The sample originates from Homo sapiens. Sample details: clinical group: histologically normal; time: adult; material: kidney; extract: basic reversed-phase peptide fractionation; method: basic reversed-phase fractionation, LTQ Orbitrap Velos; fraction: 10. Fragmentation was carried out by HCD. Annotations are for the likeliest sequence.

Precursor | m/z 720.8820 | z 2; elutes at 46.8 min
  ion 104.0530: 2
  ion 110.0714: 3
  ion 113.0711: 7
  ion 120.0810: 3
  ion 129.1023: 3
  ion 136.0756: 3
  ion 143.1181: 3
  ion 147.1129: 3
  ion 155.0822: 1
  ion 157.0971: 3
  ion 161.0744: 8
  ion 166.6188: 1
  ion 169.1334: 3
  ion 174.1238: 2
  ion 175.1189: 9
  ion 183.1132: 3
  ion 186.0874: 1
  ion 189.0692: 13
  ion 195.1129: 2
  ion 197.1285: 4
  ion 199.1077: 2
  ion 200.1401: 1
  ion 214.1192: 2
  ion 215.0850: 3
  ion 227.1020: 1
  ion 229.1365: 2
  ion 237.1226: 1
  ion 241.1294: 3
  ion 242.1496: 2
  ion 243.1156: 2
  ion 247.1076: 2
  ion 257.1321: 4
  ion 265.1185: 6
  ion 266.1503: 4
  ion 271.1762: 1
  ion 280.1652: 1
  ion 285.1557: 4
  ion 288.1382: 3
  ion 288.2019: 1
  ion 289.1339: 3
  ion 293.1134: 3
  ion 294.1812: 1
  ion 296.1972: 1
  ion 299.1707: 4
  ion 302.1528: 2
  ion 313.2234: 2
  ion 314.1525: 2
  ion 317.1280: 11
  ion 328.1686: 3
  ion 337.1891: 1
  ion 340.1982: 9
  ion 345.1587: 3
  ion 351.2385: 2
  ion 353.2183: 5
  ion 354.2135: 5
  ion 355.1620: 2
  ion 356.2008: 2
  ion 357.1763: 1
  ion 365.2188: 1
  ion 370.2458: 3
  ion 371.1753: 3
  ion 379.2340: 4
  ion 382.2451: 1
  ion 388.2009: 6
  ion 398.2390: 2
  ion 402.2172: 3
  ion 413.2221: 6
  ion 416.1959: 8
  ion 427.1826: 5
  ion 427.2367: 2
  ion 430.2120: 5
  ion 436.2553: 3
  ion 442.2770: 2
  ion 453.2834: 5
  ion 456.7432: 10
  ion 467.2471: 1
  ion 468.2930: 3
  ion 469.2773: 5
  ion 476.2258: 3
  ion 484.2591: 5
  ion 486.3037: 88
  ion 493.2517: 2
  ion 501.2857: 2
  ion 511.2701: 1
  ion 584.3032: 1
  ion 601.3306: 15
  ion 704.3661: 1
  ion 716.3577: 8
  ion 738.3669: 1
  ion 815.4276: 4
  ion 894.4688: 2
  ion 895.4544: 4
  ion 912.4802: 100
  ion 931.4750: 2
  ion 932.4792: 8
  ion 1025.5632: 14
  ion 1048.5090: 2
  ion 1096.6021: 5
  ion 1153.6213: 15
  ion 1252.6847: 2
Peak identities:
* 104.0530 = Imm-M
* 129.1023 = internal VG-CO
* 157.0971 = internal VG
* 161.0744 = a2
* 169.1334 = internal PV-CO
* 175.1189 = y1
* 189.0692 = b2
* 197.1285 = internal PV
* 199.1077 = internal PT
* 242.1496 = internal GAL
* 271.1762 = y2-NH3
* 288.1382 = b3
* 288.2019 = y2
* 345.1587 = b4
* 388.2009 = a5
* 416.1959 = b5
* 427.1826 = internal PVDD
* 456.7432 = y8^2+
* 468.2930 = y4-H2O
* 469.2773 = y4-NH3
* 486.3037 = y4
* 511.2701 = b6-H2O
* 584.3032 = y5-NH3
* 601.3306 = y5
* 716.3577 = y6
* 815.4276 = y7
* 894.4688 = y8-H2O
* 895.4544 = y8-NH3
* 912.4802 = y8
* 1025.5632 = y9
* 1096.6021 = y10
* 1153.6213 = y11
* 1252.6847 = y12
Proposed peptide: GMVGALPVDDPTLR (confident)
Modified residues: none
Mass error: +3.6 ppm
Share of listed intensity explained: 65%
Bond coverage: 11 of 13
Organism: Homo sapiens
Order not fixed by the main ion series: G1-M2, P11-T12